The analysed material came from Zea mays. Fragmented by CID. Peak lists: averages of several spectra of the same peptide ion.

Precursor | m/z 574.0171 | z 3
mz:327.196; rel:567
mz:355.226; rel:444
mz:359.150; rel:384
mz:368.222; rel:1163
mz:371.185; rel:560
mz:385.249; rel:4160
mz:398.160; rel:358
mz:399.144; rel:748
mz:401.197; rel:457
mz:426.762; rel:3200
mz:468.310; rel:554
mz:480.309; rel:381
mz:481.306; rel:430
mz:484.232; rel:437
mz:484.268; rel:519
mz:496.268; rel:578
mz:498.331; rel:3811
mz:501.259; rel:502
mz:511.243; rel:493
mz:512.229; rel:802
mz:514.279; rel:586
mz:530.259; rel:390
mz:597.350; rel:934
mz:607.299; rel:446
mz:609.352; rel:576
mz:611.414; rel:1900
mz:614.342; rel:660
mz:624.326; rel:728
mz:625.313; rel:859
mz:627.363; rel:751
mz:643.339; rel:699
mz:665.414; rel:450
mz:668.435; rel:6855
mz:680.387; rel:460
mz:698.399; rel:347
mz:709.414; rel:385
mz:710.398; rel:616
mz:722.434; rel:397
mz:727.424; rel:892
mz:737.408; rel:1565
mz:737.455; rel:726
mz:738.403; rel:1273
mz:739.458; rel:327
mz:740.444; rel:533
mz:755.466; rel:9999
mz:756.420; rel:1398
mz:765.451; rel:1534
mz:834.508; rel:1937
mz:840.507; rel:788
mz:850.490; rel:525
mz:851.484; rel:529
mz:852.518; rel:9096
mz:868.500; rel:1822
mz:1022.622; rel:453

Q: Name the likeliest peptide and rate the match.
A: LLLQETGLPSGLLPLR, secure

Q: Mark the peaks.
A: y3 385.249; y4 498.331; y5 611.414; y6 668.435; y7 755.466; y8 852.518; y8^2+ 426.762; y10 1022.622; b4 468.310; b5 597.350; b6 698.399; b8 868.500; y3-NH3 368.222; y4-NH3 481.306; y7-H2O 737.455; y8-H2O 834.508; b6-H2O 680.387; b7-H2O 737.408; b8-H2O 850.490; a8 840.507; internal-LLQ 355.226; internal-QET 359.150; internal-LQE 371.185; internal-ETGL 401.197; internal-LLQE 484.268; b7-H2O isotope 738.403; b8-H2O isotope 851.484

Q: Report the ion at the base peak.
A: The ion y7 accounts for m/z 755.466: the last 7 residues (SGLLPLR), charge 1+.

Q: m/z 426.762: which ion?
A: The ion y8^2+ gives the peak at m/z 426.762; it corresponds to the last 8 residues (PSGLLPLR), charge 2+.

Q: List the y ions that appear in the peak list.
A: y3, y4, y5, y6, y7, y8 and y10.

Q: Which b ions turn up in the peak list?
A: b4, b5, b6 and b8.